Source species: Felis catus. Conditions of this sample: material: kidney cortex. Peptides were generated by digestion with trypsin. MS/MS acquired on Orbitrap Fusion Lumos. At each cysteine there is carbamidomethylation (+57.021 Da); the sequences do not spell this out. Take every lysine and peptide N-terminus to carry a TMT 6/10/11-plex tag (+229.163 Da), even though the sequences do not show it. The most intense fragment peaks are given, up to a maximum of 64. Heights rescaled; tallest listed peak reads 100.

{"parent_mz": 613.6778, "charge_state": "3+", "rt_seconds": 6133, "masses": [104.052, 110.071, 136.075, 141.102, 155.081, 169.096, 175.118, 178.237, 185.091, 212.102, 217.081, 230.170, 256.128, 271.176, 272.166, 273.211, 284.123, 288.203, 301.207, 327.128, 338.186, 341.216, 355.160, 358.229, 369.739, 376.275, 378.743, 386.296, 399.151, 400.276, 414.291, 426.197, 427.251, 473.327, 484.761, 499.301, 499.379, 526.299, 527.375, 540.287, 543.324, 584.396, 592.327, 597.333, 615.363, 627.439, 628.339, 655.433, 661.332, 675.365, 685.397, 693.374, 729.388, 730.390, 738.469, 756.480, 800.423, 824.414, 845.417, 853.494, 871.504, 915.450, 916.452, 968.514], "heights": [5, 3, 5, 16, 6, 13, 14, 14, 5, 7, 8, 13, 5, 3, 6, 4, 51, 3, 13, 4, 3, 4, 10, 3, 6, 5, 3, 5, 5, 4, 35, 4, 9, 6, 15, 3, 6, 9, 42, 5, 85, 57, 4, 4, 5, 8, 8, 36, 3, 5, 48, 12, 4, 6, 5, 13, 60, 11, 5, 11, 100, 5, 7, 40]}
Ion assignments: 871.504 (b(7)+), 543.324 (y(5)+), 800.423 (y(8)+), 584.396 (b(4)+), 284.123 (internal DPA), 685.397 (y(7)+), 527.375 (b(3)+), 968.514 (y(10)+), 655.433 (b(5)+), 414.291 (b(2)+), 141.102 (internal PA-CO), 484.761 (y(10)++), 175.118 (y(1)+), 169.096 (internal PA), 301.207 (b(1)+), 230.170 (cleaved tag), 756.480 (b(6)+), 853.494 (b(7)-H2O+), 355.160 (internal PADA), 526.299 (y(5)-NH3+), 217.081 (internal TD), 627.439 (a(5)+), 155.081 (internal PG), 272.166 (y(5)++), 499.379 (a(3)+), 399.151 (internal DPAD), 256.128 (internal PGT), 386.296 (a(2)+), 738.469 (b(6)-H2O+), 426.197 (internal PADAA), 597.333 (y(6)-NH3+), 273.211 (a(1)+), 271.176 (y(2)-NH3+), 288.203 (y(2)+)
ID: ALIGATDPADAAPGTIR (very strong)
Precursor mass error: +0.8 ppm
Share of listed intensity explained: 82%
Protein: nucleoside-diphosphate kinase (A0ABI7WED9)
Protein's organism: Felis catus
Measured neutral mass: 1838.012 Da
Likely also present: QSFTMVADTPENLR (3+), giving 592.327 (b(3)+), 628.339 (y(5)+), 693.374 (b(4)+), 729.388 (y(6)+), 824.414 (b(5)+), 915.450 (y(8)+)